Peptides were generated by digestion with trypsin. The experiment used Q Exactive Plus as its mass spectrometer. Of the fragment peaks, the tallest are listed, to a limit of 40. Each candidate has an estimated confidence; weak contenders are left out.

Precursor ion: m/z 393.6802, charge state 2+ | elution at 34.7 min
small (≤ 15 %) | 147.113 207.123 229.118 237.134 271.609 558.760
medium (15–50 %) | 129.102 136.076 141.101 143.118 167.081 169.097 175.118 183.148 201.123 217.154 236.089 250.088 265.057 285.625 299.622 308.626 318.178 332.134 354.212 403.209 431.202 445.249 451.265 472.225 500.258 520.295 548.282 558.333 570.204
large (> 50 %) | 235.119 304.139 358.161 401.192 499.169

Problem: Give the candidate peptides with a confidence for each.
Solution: APS(+79.97)PHVV
Reliability: 99%

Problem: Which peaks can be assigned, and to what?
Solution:
358.161 → y6(2+)
499.169 → PS(+79.97)PH internal
451.265 → y4
570.204 → b5
169.097 → b2
141.101 → a2
217.154 → y2
472.225 → b5-H3PO4
354.212 → y3

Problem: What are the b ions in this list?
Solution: b2 and b5.

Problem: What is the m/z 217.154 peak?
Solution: That peak, m/z 217.154, is y2: the last 2 residues (VV), charge 1+.